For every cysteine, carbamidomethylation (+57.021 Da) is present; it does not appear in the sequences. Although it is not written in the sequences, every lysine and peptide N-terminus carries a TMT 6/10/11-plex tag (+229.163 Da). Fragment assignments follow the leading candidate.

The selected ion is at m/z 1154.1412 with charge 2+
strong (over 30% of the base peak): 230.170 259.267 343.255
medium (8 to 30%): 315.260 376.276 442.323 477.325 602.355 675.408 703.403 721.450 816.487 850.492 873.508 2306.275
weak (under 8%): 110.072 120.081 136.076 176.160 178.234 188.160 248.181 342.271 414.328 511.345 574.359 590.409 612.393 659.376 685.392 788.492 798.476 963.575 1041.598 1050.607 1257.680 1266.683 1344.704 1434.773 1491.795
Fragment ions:
  376.276 y1 +K
  477.325 y2 +T
  590.409 y3 +L
  721.450 y4 +M
  850.492 y5 +E
  963.575 y6 +I
  1050.607 y7 +S
  1266.683 y9 +SE
  1434.773 y11 +PA
  1491.795 y12 +G
  343.255 b1 +I
  442.323 b2 +V
  602.355 b3 +C
  703.403 b4 +T
  816.487 b5 +I
  873.508 b6 +G
  1041.598 b8 +PA
  1257.680 b10 +SE
  1344.704 b11 +S
  685.392 b4-H2O
  798.476 b5-H2O
  315.260 a1
  414.328 a2
  574.359 a3
  675.408 a4
  788.492 a5
  230.170 cleaved tag
Candidates: {"IVCTIGPASESIEMLTK": "99%"}
Mass error: +2.0 ppm; Intensity explained: 67%; Bond coverage: 14 of 16; Protein: Pyruvate kinase (pyk, P80885); Organism: Bacillus subtilis; Observed mass: 2306.268 Da

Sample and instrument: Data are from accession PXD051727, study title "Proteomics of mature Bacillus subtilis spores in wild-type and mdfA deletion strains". Sample from Bacillus subtilis PY79. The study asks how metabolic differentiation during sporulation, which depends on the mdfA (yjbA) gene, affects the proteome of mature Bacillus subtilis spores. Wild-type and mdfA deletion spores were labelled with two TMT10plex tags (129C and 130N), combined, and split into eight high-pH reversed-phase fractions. Recorded for this sample: strain: PY79; material: mature spores; extract: high pH reversed-phase peptide fraction; fraction: 5. Proteolysis: trypsin. Instrument of acquisition: Orbitrap Fusion.